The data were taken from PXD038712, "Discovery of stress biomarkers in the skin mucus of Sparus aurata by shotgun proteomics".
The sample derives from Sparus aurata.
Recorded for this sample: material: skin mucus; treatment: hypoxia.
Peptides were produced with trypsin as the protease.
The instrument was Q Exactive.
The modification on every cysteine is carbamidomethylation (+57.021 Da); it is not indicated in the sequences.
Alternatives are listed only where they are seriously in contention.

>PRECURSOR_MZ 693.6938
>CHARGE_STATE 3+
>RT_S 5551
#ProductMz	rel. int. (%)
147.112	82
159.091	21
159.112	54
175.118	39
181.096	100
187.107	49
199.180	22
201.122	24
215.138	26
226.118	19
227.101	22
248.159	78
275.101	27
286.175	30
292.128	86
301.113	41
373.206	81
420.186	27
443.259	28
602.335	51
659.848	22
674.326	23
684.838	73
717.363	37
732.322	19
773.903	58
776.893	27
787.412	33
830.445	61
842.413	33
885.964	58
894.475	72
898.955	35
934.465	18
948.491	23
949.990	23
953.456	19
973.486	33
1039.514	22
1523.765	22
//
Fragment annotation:
y1 +K 147.112
y2 +T 248.159
y11^2 602.335
y12^2 +D 659.848
y13^2 +D 717.363
y14^2 +L 773.903
y15^2 +L 830.445
y16^2 +Q 894.475
b2 +YQ 292.128
b3 +Q 420.186
y16-NH3^2 885.964
y17-NH3^2 949.990
b2-NH3 275.101
int. IT 215.138
int. TAI 286.175
Candidate: YQQLLDDLRGQSETAITK
Match confidence: fairly high
PTMs: none | Calculated mass: 2078.0644 Da | Error: -2.3 ppm | Explained intensity: 46% | Bonds covered: 8 of 17 | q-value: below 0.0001 | From protein: DNA replication licensing factor MCM4 (MCM4, A0A671UPR7) | Position in protein: 829-846 | Organism: Sparus aurata | Precursor neutral mass: 2078.060 Da